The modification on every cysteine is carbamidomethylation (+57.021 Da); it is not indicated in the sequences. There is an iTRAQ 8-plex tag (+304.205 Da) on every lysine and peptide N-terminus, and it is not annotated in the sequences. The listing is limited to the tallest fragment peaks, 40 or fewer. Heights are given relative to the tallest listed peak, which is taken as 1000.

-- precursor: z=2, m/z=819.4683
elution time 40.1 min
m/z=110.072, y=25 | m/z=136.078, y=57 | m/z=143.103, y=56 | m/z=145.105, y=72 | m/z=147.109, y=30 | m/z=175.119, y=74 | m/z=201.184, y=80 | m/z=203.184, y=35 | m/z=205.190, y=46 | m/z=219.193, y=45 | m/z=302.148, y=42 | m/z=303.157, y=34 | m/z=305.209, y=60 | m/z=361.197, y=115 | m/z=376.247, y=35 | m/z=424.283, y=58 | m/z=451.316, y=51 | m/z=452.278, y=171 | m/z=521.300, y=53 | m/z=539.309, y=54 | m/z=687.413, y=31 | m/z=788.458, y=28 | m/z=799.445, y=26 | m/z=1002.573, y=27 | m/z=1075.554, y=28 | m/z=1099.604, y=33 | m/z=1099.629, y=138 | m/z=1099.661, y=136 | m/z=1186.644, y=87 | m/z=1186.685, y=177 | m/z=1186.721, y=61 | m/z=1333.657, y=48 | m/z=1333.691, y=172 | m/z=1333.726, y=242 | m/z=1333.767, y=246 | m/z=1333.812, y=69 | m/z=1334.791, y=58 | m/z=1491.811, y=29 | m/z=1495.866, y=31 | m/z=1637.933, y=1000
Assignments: y1 = 175.119, y7 = 687.413, y8 = 788.458, y11 = 1099.661, y12 = 1186.685, b1 = 452.278, b2 = 539.309, b2-18 = 521.300, a1 = 424.283, tag ion = 305.209
Possible peptides:
  FSPLTTAAVLGTR: 90%
Monoisotopic mass: 1636.9455 Da
Mass error: -14.3 ppm
Bond coverage: 5 of 12
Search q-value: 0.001
Measured neutral mass: 1636.922 Da

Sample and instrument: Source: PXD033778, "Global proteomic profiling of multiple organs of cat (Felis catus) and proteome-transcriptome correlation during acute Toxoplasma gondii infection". Material from Felis catus was analysed. Cats were orally infected with Toxoplasma gondii PRU cysts or given PBS, and six organs were harvested on day 7 post-infection. iTRAQ 8-plex proteomics compared infected and control cats in each organ. Recorded for this sample: time: 7 days post-infection. The peptides come from proteins digested with trypsin. Instrument of acquisition: TripleTOF 5600.